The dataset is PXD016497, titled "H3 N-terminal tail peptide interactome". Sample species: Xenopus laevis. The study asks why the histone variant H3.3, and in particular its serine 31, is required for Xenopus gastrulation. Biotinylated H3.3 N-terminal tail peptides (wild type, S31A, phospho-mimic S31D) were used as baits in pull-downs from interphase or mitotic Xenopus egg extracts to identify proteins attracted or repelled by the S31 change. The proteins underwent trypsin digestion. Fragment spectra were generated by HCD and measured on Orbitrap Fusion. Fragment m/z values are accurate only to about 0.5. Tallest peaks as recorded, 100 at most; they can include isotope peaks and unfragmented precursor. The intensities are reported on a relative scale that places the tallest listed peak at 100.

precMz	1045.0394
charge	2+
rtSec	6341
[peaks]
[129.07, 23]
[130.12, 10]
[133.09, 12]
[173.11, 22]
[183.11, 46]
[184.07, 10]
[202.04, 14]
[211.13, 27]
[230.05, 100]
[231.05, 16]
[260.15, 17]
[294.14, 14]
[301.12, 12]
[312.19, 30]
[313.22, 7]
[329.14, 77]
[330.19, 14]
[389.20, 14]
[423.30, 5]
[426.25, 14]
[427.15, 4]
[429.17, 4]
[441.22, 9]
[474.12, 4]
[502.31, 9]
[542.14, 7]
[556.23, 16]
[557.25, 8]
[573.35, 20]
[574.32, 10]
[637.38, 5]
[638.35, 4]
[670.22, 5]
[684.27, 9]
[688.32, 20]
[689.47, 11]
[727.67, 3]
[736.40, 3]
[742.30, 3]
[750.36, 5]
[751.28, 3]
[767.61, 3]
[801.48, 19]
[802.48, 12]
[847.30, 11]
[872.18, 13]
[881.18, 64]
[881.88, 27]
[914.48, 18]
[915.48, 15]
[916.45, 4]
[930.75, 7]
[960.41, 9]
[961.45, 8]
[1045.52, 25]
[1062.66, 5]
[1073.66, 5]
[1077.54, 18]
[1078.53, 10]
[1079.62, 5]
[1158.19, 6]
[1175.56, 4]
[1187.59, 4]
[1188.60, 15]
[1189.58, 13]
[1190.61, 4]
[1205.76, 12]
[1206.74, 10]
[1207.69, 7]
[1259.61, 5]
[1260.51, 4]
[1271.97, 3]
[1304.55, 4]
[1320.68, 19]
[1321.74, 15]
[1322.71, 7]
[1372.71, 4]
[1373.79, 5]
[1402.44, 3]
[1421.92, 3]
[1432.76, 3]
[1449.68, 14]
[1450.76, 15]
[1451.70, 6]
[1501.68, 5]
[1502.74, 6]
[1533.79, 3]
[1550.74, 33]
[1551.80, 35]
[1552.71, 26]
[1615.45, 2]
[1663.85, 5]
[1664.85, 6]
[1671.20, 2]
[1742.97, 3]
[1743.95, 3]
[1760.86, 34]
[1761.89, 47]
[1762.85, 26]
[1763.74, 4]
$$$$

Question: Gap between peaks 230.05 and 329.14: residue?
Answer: Gap of 99.09 observed, consistent with residue mass 99.07 for valine (V).

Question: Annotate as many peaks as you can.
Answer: 129.07: y1-H2O, 202.04: a2, 230.05: b2, 260.15: y2, 301.12: a3, 312.19: b3-NH3, 329.14: b3, 389.20: y3, 426.25: b4, 427.15: b4 iso1, 502.31: y4, 556.23: y5-NH3, 557.25: y5-NH3 iso1, 573.35: y5, 688.32: y6, 689.47: y6 iso1, 801.48: y7, 802.48: y7 iso1, 881.18: y15++, 914.48: y8, 1077.54: y9, 1078.53: y9 iso1, 1175.56: b10, 1187.59: y10-H2O, 1188.60: y10-NH3, 1189.58: y10-NH3 iso1, 1205.76: y10, 1206.74: y10 iso1, 1320.68: y11, 1321.74: y11 iso1, 1432.76: y12-NH3, 1449.68: y12, 1450.76: y12 iso1, 1533.79: y13-NH3, 1550.74: y13, 1551.80: y13 iso1, 1663.85: y14, 1664.85: y14 iso1, 1742.97: y15-H2O, 1760.86: y15

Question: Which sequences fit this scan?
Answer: {"NDVPITEDQYLLDALELK": "99%"}